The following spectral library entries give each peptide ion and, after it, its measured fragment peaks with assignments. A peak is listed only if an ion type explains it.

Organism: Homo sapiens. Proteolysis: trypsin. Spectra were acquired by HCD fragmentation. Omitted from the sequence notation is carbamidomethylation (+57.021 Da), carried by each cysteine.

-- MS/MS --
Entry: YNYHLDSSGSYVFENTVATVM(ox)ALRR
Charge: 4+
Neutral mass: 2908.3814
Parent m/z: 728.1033
|m/z|Intensität [%]|Zuordnung|
|:---|:---|:---|
|102.055|3|Imm-E|
|110.072|21|Imm-H|
|120.081|43|Imm-F|
|136.076|100|Imm-Y|
|173.129|5|int. TV-CO|
|175.119|23|y1+|
|198.088|3|int. NT-H2O|
|201.123|3|int. TV|
|216.098|4|int. NT|
|219.150|6|int. VF-CO|
|247.143|3|int. VF|
|249.123|10|int. FE-CO|
|250.118|4|a2+|
|251.150|4|int. HL|
|277.118|8|int. FE|
|278.114|7|b2+|
|301.130|4|int. YH|
|366.176|4|int. HLD|
|435.269|4|y8-CH4SO++|
|467.271|3|y8++|
|492.206|3|int. FENT|
|550.241|5|a4+|
|578.235|9|b4+|
|592.350|15|y11-CH4SO++|
|624.348|7|y11++|
|656.870|16|y12-CH4SO++|
|688.869|11|y12++|
|691.319|7|b5+|
|730.404|45|y13-CH4SO++|
|762.402|23|y13++|
|762.903|24|y13++ isotope|
|779.938|20|y14-CH4SO++|
|806.344|7|b6+|
|811.938|7|y14++|
|869.526|4|y8-CH4SO+|
|916.507|3|y8-NH3+|
|1037.422|3|b9+|
|1106.450|13|b10-H2O+|
|1124.456|7|b10+|
|1269.511|4|b11-H2O+|
Match probability: 99%

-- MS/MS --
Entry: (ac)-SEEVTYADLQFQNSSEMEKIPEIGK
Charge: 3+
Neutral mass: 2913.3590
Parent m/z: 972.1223
|m/z|Intensität [%]|Zuordnung|
|:---|:---|:---|
|101.071|5|Imm-Q|
|102.055|15|a1+|
|120.080|17|Imm-F|
|129.102|7|y1-H2O+|
|130.049|21|b1+|
|136.075|11|Imm-Y|
|201.122|11|int. VT|
|204.133|17|y2+|
|227.101|9|int. PE|
|241.080|56|b2-H2O+|
|259.091|58|b2+|
|317.216|15|y3+|
|340.185|6|int. IPE|
|350.132|6|int. YAD|
|370.123|9|b3-H2O+|
|388.132|100|b3+|
|451.178|8|int. TYAD|
|459.203|7|a4+|
|487.199|31|b4+|
|543.311|98|y5+|
|570.237|45|b5-H2O+|
|588.248|22|b5+|
|656.394|13|y6+|
|733.296|15|b6-H2O+|
|784.488|6|y7+|
|822.349|5|b7+|
|868.929|12|y15++|
|924.444|8|y16-NH3++|
|932.950|8|y16++|
|989.499|12|y17++|
|1047.009|15|y18++|
|1082.527|27|y19++|
|1164.060|17|y20++|
|1214.584|31|y21++|
|1260.632|9|y11+|
|1347.673|6|y12+|
|1461.708|8|y13+|
|1736.844|5|y15+|
Match probability: 99%

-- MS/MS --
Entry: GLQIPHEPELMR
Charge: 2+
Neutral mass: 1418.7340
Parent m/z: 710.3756
|m/z|Intensität [%]|Zuordnung|
|:---|:---|:---|
|101.072|29|Imm-Q|
|110.072|6|Imm-H|
|143.118|14|a2+|
|171.113|32|b2+|
|175.119|9|y1+|
|214.155|5|int. LQ-CO|
|235.119|12|int. PH|
|242.150|4|int. LQ|
|267.109|2|int. HE|
|271.177|4|a3+|
|299.172|59|b3+|
|364.163|5|int. PHE|
|384.261|2|a4+|
|412.256|3|b4+|
|419.245|3|y3+|
|456.225|10|y7++|
|461.216|2|int. PHEP|
|504.751|31|y8++|
|561.294|3|y9++|
|616.811|3|y10-NH3++|
|645.340|24|y5+|
|774.382|11|y6+|
|911.451|11|y7+|
|991.468|2|y8-NH3+|
|1008.495|100|y8+|
|1121.581|6|y9+|
Match probability: 99%